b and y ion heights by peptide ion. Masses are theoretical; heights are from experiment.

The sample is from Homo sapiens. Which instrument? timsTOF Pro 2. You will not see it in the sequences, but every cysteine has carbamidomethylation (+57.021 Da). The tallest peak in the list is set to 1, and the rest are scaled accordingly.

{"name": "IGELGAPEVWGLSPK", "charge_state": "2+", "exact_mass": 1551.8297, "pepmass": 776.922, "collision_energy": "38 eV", "ms2": {"413.239": [0.94, "b4"],"501.303": [0.80, "y5"],"541.298": [0.68, "b6"],"638.351": [0.35, "b7"],"687.382": [1.00, "y6"],"1012.546": [0.80, "y9"]}}

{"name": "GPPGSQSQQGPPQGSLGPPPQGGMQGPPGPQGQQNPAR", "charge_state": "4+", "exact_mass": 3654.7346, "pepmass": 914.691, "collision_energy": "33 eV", "ms2": {"246.156": [0.29, "y2"],"309.156": [0.53, "b4"],"343.209": [0.31, "y3"],"396.188": [0.31, "b5"],"498.254": [0.40, "y9++"],"524.246": [0.17, "b6"],"575.292": [1.00, "y11++"],"585.310": [0.38, "y5"],"611.278": [0.44, "b7"],"623.818": [0.39, "y12++"],"652.329": [0.64, "y13++"],"713.369": [0.24, "y6"],"716.358": [0.46, "y14++"],"739.337": [0.46, "b8"],"770.390": [0.31, "y7"],"781.878": [0.35, "y15++"],"810.389": [0.45, "y16++"],"838.900": [0.47, "y17++"],"867.396": [0.32, "b9"],"924.417": [0.58, "b10"],"995.502": [0.22, "y9"],"999.982": [0.33, "y20++"],"1021.470": [0.47, "b11"],"1048.508": [0.61, "y21++"],"1052.523": [0.30, "y10"],"1077.019": [0.43, "y22++"],"1133.561": [0.33, "y23++"],"1149.576": [0.10, "y11"],"1205.588": [0.16, "y25++"],"1246.629": [0.03, "y12"],"1303.650": [0.07, "y13"],"1318.143": [0.27, "y27++"],"1390.635": [0.18, "b15"],"1503.719": [0.25, "b16"],"1560.740": [0.18, "b17"],"1562.749": [0.20, "y15"]}}

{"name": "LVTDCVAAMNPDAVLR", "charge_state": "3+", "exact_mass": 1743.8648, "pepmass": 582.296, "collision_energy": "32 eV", "ms2": {"589.265": [0.74, "b5"],"670.388": [1.00, "y6"],"784.431": [0.61, "y7"],"830.408": [0.64, "b8"],"915.472": [0.32, "y8"],"961.448": [0.64, "b9"],"1057.546": [0.44, "y10"]}}

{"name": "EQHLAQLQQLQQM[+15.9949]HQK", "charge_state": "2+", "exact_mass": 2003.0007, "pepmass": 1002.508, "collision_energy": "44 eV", "ms2": {"395.167": [0.51, "b3"],"508.251": [0.06, "b4"],"579.289": [1.00, "b5"],"815.383": [0.46, "y6"],"820.431": [0.36, "b7"],"928.467": [0.24, "y7"],"948.490": [0.37, "b8"],"1056.526": [0.67, "y8"],"1076.548": [0.22, "b9"],"1189.632": [0.33, "b10"],"1297.668": [0.32, "y10"]}}

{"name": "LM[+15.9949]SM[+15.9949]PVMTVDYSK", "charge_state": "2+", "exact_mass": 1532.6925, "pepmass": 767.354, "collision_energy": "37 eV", "ms2": {"261.127": [0.35, "b2"],"348.159": [0.50, "b3"],"397.208": [0.77, "y3"],"495.194": [1.00, "b4"],"512.235": [0.41, "y4"],"592.247": [0.42, "b5"],"611.304": [0.54, "y5"],"691.315": [0.19, "b6"],"712.351": [0.40, "y6"],"843.392": [0.27, "y7"],"923.404": [0.35, "b8"],"942.460": [0.45, "y8"],"1039.513": [0.45, "y9"],"1273.580": [0.28, "y11"]}}

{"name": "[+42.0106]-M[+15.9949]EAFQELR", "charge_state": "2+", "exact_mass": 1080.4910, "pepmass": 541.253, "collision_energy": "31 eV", "ms2": {"288.203": [0.31, "y2"],"319.096": [0.43, "b2"],"390.133": [0.50, "b3"],"417.246": [0.87, "y3"],"545.304": [0.77, "y4"],"692.373": [1.00, "y5"],"763.410": [0.40, "y6"],"794.303": [0.24, "b6"],"892.452": [0.73, "y7"]}}

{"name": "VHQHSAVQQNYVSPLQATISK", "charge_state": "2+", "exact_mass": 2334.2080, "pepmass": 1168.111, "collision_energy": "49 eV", "ms2": {"448.277": [0.80, "y4"],"502.252": [0.46, "b4"],"660.321": [0.40, "b6"],"759.390": [1.00, "b7"],"857.509": [0.59, "y8"],"1043.609": [0.54, "y10"]}}

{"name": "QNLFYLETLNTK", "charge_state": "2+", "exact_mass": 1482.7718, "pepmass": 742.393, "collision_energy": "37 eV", "ms2": {"243.109": [0.45, "b2"],"356.193": [0.89, "b3"],"362.203": [0.53, "y3"],"475.287": [1.00, "y4"],"503.261": [0.56, "b4"],"576.335": [0.43, "y5"],"666.325": [0.26, "b5"],"705.378": [0.84, "y6"],"779.409": [0.53, "b6"],"818.462": [0.58, "y7"],"981.525": [0.54, "y8"],"1122.583": [0.40, "b9"],"1128.594": [0.29, "y9"],"1236.626": [0.16, "b10"]}}